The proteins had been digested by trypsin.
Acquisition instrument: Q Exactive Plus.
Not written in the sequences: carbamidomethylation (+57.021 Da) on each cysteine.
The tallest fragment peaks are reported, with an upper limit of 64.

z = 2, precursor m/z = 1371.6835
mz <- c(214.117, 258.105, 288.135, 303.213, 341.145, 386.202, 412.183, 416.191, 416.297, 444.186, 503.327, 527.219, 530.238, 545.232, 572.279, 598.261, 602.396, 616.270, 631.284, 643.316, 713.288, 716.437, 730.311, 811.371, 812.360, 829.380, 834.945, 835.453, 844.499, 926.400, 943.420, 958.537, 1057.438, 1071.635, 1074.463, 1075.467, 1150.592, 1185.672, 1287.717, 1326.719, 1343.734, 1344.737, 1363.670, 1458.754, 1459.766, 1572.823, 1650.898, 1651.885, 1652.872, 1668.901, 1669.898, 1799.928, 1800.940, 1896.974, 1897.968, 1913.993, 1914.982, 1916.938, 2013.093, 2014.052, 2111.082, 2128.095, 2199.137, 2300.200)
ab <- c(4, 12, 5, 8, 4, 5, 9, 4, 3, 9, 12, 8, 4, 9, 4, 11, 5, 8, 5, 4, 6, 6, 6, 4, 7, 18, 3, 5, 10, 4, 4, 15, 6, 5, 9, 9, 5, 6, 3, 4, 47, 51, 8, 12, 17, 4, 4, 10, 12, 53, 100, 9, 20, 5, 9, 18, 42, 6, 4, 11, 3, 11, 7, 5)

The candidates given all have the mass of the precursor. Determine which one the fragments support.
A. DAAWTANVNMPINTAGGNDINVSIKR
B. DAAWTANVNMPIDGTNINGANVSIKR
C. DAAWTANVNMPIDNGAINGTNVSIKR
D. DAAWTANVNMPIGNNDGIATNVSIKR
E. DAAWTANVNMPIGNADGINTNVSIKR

Candidate B, DAAWTANVNMPIDGTNINGANVSIKR. For the b and y ions, the match counts are 20 for A, 23 for B, 20 for C, 20 for D and 20 for E.

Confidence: 0.99
Fragment matches:
214.117	int. NV
258.105	b3
288.135	int. WT
303.213	y2
386.202	int. TANV
416.191	a4
416.297	y3
444.186	b4
503.327	y4
527.219	b5-H2O
545.232	b5
598.261	b6-H2O
602.396	y5
616.270	b6
713.288	b7-NH3
716.437	y6
730.311	b7
811.371	b8-H2O
812.360	b8-NH3
829.380	b8
834.945	y16^2+
835.453	y16^2+ 13C
844.499	y8
926.400	b9-NH3
943.420	b9
958.537	y9
1057.438	b10-NH3
1071.635	y10
1074.463	b10
1075.467	b10 13C
1185.672	y11
1326.719	y13-NH3
1343.734	y13
1344.737	y13 13C
1458.754	y14
1459.766	y14 13C
1650.898	y16-H2O
1651.885	y16-NH3
1668.901	y16
1669.898	y16 13C
1799.928	y17
1800.940	y17 13C
1913.993	y18